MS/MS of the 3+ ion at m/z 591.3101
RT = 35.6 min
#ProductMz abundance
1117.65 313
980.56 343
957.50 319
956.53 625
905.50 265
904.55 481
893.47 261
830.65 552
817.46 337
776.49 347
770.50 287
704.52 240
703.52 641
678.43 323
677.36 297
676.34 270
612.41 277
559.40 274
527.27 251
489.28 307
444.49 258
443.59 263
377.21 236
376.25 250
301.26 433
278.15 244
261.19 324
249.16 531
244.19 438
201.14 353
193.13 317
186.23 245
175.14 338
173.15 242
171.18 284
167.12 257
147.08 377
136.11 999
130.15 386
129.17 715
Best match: [Carbamidomethyl]-KINNNEADLITLDGGK, probability 80%
Interpreted peaks: {"y1-H2O": 129.17, "y7": 703.52, "b8": 956.53, "y1": 147.08, "y3": 261.19, "b8 isotope": 957.50, "y5": 489.28, "b6": 770.50, "b4": 527.27, "y4": 376.25, "b1": 186.23, "y7 isotope": 704.52}

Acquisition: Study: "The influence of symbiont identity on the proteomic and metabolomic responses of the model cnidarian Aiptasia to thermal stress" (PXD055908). Sample species: Exaiptasia diaphana. The sample: material: host tissue fraction (symbionts removed). Protein digestion was performed with trypsin. The fragmentation method was HCD, and the measurements were made on Orbitrap Fusion Lumos. Fragment tolerance: 0.5 m/z.